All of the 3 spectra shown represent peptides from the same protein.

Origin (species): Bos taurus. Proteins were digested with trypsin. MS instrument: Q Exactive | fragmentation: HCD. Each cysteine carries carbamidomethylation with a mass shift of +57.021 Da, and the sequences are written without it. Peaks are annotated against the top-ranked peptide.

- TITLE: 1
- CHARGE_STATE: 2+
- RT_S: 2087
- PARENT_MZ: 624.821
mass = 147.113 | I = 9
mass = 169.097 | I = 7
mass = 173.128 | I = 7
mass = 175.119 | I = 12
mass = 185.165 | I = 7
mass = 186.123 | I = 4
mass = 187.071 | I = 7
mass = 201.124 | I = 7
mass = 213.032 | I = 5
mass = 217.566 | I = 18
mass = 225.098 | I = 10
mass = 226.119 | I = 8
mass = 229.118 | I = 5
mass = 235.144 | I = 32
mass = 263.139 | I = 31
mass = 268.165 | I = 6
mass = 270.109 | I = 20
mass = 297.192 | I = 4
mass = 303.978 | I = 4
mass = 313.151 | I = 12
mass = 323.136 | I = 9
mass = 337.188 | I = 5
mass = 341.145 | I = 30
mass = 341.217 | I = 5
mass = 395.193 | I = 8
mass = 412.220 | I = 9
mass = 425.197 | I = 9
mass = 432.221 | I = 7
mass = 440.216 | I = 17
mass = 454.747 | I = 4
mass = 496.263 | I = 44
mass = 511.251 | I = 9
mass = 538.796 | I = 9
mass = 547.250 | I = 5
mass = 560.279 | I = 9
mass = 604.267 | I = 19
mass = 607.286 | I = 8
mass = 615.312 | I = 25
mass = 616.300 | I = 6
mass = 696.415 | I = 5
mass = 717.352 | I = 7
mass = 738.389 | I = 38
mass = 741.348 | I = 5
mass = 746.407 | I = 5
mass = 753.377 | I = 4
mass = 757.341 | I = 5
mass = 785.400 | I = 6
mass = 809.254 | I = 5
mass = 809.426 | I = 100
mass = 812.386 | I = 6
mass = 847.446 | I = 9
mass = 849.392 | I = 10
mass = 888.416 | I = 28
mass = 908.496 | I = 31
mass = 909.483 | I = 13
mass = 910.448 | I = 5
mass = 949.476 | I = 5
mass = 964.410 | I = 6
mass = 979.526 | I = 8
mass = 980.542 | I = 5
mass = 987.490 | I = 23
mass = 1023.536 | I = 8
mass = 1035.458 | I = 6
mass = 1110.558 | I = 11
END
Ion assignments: {"169.10": "internal PA", "175.12": "y1", "225.10": "internal SH", "226.12": "internal GPA", "268.17": "internal PAV", "270.11": "b3", "313.15": "a4", "323.14": "b4-H2O", "341.15": "b4", "412.22": "a5", "440.22": "b5", "454.75": "y8(2+)", "496.26": "y4", "511.25": "b6", "538.80": "y10(2+)", "616.30": "parent-NH3(2+)", "738.39": "y6", "753.38": "b8", "809.43": "y7", "908.50": "y8", "979.53": "y9"}
Suggested sequence: DGPAVALEPSHR (prob. 99%)

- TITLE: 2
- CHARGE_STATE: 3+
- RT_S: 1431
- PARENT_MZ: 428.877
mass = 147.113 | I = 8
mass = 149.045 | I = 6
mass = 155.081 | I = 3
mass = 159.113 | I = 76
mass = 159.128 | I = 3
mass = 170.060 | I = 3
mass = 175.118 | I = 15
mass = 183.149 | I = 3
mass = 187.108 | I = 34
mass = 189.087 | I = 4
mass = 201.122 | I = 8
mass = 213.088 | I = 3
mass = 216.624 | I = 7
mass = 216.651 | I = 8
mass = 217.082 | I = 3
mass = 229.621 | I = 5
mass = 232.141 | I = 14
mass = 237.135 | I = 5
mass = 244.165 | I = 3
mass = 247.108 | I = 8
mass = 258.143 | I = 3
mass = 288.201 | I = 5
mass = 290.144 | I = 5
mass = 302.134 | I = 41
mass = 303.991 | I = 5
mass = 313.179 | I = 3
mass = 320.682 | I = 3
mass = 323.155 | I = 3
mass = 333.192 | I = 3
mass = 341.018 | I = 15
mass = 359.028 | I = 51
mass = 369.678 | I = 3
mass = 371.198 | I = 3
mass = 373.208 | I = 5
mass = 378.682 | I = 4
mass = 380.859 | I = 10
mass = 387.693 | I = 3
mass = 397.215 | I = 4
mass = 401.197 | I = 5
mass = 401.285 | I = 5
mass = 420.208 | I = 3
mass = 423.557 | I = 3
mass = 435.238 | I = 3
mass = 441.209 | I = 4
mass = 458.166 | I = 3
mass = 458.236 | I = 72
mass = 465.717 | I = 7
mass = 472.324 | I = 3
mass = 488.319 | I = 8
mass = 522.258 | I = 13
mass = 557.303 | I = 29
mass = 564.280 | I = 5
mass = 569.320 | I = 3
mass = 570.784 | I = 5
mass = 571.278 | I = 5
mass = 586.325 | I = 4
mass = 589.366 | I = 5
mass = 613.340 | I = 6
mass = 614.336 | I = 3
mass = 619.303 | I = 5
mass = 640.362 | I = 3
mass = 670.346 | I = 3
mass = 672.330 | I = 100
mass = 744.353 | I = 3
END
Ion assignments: {"175.12": "y1", "290.14": "y2", "380.86": "y9(3+)", "401.20": "y6(2+)", "465.72": "y7(2+)", "522.26": "y8(2+)", "570.78": "y9(2+)"}
Suggested sequence: SGPLEEPERDR (prob. 99%)
Likely co-fragmented peptide: SVDVPEGR, charge 2, m/z 429.72; its peaks: b2 187.11, y2 232.14, b3 302.13, y4 458.24, y5 557.30, y6 672.33

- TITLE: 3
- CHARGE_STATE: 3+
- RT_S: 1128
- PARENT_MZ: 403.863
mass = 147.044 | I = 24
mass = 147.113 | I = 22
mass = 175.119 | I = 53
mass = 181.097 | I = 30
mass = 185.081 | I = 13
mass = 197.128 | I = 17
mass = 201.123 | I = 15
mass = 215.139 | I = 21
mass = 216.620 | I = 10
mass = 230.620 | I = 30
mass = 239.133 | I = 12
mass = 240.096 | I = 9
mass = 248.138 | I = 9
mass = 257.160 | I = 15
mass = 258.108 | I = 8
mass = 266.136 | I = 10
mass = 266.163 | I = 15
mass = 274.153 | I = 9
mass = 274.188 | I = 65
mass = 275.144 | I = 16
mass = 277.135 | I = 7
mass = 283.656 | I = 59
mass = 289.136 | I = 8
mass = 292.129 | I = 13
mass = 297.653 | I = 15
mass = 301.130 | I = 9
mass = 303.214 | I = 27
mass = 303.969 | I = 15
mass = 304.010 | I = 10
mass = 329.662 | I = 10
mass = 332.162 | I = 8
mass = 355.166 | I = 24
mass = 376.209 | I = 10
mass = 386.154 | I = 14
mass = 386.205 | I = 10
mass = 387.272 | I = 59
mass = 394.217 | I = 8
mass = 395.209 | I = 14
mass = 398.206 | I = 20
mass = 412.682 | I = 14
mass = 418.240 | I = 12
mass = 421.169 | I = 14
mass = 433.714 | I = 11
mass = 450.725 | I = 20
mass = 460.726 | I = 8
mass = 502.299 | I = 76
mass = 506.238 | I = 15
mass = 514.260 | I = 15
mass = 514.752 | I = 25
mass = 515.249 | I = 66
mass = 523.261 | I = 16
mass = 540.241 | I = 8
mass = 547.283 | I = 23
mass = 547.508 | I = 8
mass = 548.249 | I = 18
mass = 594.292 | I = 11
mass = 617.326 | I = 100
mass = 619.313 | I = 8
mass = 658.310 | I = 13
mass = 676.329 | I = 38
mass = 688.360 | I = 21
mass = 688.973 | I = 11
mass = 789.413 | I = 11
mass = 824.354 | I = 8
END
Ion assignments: {"147.11": "y1", "292.13": "b2", "303.21": "y2", "329.66": "y5-H2O(2+)", "386.21": "y6-H2O(2+)", "395.21": "y6(2+)", "418.24": "y3", "421.17": "b3", "450.73": "y7-H2O(2+)", "514.75": "y8-H2O(2+)", "515.25": "y8-NH3(2+)", "547.28": "y4", "658.31": "y5-H2O", "676.33": "y5", "789.41": "y6"}
Suggested sequence: YQEIEEDRK (prob. 99%)

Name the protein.
Coiled-coil domain containing 9 (CCDC9, F6QX85).

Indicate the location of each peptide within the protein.
YQEIEEDRK (35-43), SGPLEEPERDR (199-209), DGPAVALEPSHR (301-312).

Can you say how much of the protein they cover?
covered=32; length=583 residues; coverage=5%